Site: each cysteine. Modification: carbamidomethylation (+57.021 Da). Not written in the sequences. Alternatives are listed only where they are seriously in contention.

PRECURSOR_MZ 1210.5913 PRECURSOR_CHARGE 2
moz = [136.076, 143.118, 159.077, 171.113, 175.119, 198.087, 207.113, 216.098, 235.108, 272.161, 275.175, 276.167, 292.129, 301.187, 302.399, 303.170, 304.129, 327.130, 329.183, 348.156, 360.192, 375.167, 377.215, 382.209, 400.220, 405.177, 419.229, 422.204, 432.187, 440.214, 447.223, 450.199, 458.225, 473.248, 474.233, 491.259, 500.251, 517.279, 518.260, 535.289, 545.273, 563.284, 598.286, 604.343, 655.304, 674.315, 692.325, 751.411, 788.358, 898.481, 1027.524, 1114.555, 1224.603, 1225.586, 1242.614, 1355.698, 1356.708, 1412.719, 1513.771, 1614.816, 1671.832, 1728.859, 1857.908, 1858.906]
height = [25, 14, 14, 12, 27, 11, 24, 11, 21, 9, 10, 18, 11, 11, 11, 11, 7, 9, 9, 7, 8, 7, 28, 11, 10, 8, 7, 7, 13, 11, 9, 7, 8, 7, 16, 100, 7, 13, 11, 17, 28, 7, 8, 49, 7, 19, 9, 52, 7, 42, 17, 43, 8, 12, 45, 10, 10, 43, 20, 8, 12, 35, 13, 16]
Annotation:
  175.119 y1
  276.167 y2
  377.215 y3
  491.259 y4
  604.343 y5
  751.411 y6
  898.481 y7
  1027.524 y8
  1114.555 y9
  1242.614 y10
  1355.698 y11
  1412.719 y12
  1513.771 y13
  1614.816 y14
  1671.832 y15
  1728.859 y16
  1857.908 y17
  235.108 b2
  292.129 b3
  450.199 b5
  563.284 b6
  692.325 b7
  360.192 y3-NH3
  473.248 y4-H2O
  474.233 y4-NH3
  1224.603 y10-H2O
  1225.586 y10-NH3
  375.167 b4-H2O
  432.187 b5-H2O
  545.273 b6-H2O
  674.315 b7-H2O
  788.358 b9-H2O
  207.113 a2
  422.204 a5
  535.289 a6
  143.118 internal GL-CO
  159.077 internal GT
  171.113 internal GL
  198.087 internal QS-H2O
  216.098 internal QS
  272.161 internal TGL
  329.183 internal IQS
  400.220 internal TGIQ
  458.225 internal IQSE
  136.076 immonium Y
  1356.708 y11 iso1
  1858.906 y17 iso1
What it could be:
1. AYGTGLEGGTTGIQSEFFINTTR (99%)
Formula: C106H162N28O37
Calculated monoisotopic mass: 2419.1656 Da
Bonds covered: 20 of 22
Protein: Filamin-B (FLNB, O75369)
Protein positions: 2389-2411
Observed mass: 2419.168 Da
Peptide ends: one end was not made by the enzyme

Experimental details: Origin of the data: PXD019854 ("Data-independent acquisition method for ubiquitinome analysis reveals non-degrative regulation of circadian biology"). Sample organism: Homo sapiens. Sample conditions: strain: U2OS; material: cells; treatment: MG132 (proteasome inhibitor); dose: 10 µM; time: 4 h; medium: DMEM with 10% fetal bovine serum; extract: diGly (K-ε-GG) antibody enrichment; fraction: pool P1. Proteins were digested with trypsin. Instrument: Q Exactive, HCD.